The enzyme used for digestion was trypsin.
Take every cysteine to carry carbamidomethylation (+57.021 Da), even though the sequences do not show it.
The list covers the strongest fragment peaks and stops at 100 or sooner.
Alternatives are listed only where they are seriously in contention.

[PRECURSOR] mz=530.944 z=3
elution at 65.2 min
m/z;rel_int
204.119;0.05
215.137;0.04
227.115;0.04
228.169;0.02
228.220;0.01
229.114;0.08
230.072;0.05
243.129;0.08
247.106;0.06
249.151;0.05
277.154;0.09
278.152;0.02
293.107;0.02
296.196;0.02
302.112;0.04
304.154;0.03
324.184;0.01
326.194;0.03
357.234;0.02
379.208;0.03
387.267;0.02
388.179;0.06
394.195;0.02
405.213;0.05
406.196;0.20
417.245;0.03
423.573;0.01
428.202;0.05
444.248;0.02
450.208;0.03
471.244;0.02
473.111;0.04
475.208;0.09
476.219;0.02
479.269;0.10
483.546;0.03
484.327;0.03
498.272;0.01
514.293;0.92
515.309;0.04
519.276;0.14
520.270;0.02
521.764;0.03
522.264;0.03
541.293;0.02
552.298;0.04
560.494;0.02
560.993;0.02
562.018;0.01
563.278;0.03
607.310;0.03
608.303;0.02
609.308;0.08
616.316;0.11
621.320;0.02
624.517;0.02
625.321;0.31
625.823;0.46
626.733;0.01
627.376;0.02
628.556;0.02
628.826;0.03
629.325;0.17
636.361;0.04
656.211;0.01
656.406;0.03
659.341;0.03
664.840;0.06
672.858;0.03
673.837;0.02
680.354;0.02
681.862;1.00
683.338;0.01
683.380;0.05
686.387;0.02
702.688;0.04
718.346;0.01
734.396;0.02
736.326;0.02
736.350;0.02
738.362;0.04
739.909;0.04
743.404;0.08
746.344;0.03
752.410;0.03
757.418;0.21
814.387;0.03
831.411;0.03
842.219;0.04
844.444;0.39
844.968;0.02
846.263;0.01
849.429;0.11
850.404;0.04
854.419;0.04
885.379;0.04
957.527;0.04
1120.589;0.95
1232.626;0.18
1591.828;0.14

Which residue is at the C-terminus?
R (arginine).

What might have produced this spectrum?
DLLEYLSKDPIER
How sure: 99%

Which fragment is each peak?
229.114 [b2], 277.154 [YL internal], 304.154 [y2], 324.184 [b3-H2O], 379.208 [y6(2+)], 406.196 [LEY internal], 417.245 [y3], 471.244 [b4], 479.269 [y8(2+)], 514.293 [y4], 519.276 [LLEY internal], 552.298 [y9-NH3(2+)], 616.316 [y10-H2O(2+)], 625.321 [y10(2+)], 625.823 [y10(2+) M+1], 629.325 [y5], 672.858 [y11-H2O(2+)], 681.862 [y11(2+)], 757.418 [y6], 844.444 [y7], 957.527 [y8], 1120.589 [y9], 1232.626 [y10-NH3]

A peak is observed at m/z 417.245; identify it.
At m/z 417.245: y3, corresponding to the last 3 residues (IER), charge 1+.

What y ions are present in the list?
y2, y3, y4, y5, y6, y7, y8, y9, y10 and y11.

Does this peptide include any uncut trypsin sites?
1 left uncut: after K8.

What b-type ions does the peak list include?
b2 and b4.